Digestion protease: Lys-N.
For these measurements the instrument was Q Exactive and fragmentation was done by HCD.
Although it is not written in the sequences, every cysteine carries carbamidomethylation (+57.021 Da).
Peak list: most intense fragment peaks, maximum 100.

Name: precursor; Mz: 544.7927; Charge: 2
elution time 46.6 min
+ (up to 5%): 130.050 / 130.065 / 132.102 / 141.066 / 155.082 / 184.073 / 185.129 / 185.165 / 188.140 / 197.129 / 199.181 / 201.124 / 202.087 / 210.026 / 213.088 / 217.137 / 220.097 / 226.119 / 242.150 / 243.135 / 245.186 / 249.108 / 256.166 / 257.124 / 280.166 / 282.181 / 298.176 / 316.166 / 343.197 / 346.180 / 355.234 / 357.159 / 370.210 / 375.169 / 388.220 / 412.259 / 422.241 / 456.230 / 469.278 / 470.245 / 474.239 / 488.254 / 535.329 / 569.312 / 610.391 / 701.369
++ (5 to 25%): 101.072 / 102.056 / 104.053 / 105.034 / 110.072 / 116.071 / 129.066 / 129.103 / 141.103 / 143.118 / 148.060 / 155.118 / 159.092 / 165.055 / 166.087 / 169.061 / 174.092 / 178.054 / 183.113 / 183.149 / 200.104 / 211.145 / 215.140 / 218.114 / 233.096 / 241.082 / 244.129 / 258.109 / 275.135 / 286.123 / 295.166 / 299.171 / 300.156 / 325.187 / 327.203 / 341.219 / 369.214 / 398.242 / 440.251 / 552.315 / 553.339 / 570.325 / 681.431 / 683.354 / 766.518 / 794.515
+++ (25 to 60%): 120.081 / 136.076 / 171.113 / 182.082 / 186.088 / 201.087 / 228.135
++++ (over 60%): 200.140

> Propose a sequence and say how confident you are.
NIVAATMLGQA
Estimated probability: 99%

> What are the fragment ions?
| m/z | ion |
|---|---|
| 101.072 | immonium Q |
| 104.053 | immonium M |
| 200.104 | y2-H2O |
| 200.140 | a2 |
| 201.087 | y2-NH3 |
| 218.114 | y2 |
| 226.119 | int AAT-H2O |
| 228.135 | b2 |
| 242.150 | int VAA |
| 244.129 | int AAT |
| 257.124 | y3-H2O |
| 258.109 | y3-NH3 |
| 275.135 | y3 |
| 299.171 | int LGQ |
| 327.203 | b3 |
| 343.197 | int VAAT |
| 346.180 | int TML |
| 355.234 | int IVAA |
| 370.210 | y4-H2O |
| 375.169 | int AATM |
| 388.220 | y4 |
| 398.242 | b4 |
| 469.278 | b5 |
| 552.315 | b6-H2O |
| 570.325 | b6 |
| 683.354 | b7-H2O |
| 701.369 | b7 |

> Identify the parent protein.
Delta-1-pyrroline-5-carboxylate dehydrogenase, mitochondrial (A0A1I8ITK9), residues 151 to 161 (other genes whose proteins hold it: 1).

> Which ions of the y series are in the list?
y2, y3 and y4.